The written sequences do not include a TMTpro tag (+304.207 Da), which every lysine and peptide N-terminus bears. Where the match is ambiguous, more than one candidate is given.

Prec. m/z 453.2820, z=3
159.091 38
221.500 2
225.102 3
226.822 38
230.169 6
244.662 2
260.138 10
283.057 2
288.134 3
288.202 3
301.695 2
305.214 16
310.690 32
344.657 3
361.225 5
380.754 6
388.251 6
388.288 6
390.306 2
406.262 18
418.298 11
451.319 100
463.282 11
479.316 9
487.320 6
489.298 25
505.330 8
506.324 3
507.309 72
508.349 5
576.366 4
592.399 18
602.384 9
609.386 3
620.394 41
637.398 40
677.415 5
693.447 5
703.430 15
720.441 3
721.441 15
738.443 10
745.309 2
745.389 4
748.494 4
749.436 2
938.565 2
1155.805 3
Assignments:
305.214  cleaved tag
390.306  a1
418.298  b1
451.319  y1
487.320  b2-H2O
505.330  b2
602.384  b3
609.386  y3
738.443  y4-H2O
Match: ISPFTGK 0.98
Modified residues: only the fixed ones; Molecular formula: C51[13C]14H106N10[15N]4O16; Calculated mass: 1356.8262 Da; Intensity explained: 26%; Cleavages seen: 5 of 6; Source protein: Cell wall-binding protein associated metalloendopeptidase (Bd0398, Q6MQR2); Protein positions: 224-230; Species: Bdellovibrio bacteriovorus; Residues whose order the peaks leave open: T5-G6

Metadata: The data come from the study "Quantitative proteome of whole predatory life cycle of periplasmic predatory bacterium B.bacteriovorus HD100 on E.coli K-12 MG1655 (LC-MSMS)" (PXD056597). Sample: Bdellovibrio bacteriovorus HD100. Recorded for this sample: strain: HD100 and K-12 MG1655; material: cell pellet; genotype: wild type; medium: Ca/HEPES buffer. Digest: trypsin. Instrument = Orbitrap Fusion Lumos.